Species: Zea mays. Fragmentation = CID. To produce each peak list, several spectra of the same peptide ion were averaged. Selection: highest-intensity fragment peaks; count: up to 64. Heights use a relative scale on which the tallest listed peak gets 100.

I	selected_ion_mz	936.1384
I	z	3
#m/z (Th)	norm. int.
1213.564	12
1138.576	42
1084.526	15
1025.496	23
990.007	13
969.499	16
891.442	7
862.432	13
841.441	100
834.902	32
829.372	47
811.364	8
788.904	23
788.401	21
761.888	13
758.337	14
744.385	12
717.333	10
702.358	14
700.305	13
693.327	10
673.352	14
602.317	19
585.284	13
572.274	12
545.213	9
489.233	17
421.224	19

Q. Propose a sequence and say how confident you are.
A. TGAVGWGEAPVLPSVTAEDQPAALDAAGR (prob. 0.99)

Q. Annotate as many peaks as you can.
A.
- y9 2+, 421.224
- y5, 489.233
- b6, 572.274
- int. PSVTAE, 585.284
- y6, 602.317
- y7, 673.352
- y14 2+, 693.327
- y8, 744.385
- b8, 758.337
- b9-H2O, 811.364
- b9, 829.372
- y17 2+, 834.902
- y9, 841.441
- y18 2+, 891.442
- y10, 969.499
- b11, 1025.496
- y11, 1084.526
- b12, 1138.576
- y12, 1213.564

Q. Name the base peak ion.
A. It is y9 at m/z 841.441: the last 9 residues (PAALDAAGR), charge 1+.

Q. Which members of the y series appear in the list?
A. y5, y6, y7, y8, y9, y10, y11, y12, y14, y17 and y18.

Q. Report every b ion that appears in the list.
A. b6, b8, b9, b11 and b12.

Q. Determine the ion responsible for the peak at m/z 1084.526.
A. m/z: 1084.526 | Ion: y11 | Description: the last 11 residues (DQPAALDAAGR), charge 1+